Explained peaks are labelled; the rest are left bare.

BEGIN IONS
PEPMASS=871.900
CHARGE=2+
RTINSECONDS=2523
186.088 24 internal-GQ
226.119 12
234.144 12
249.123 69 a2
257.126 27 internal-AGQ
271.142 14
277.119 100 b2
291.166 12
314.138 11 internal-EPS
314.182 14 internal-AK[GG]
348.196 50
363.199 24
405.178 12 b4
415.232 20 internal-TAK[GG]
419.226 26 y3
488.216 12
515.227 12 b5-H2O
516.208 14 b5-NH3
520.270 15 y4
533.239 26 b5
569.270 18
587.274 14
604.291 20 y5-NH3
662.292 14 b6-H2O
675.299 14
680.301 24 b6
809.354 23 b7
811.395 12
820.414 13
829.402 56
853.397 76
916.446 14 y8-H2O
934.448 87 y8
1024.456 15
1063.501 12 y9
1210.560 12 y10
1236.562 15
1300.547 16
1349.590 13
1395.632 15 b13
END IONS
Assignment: FEAGQFEPSETTAK[GG]S, 0.99
Modified residues: a diglycine remnant of ubiquitin on K14
Calculated mass: 1741.7795 Da
Backbone bonds with an ion: 8 of 14
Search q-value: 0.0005
Protein's organism: Homo sapiens
Observed mass: 1741.785 Da
Order not shown by the fragments: F1-E2, A3-G4, P8-T11, K14-S15

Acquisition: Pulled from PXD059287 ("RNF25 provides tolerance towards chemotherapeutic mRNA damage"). Organism of origin: Homo sapiens. Protein digestion was performed with trypsin. Instrument used: Q Exactive Plus. Fragmentation used: HCD.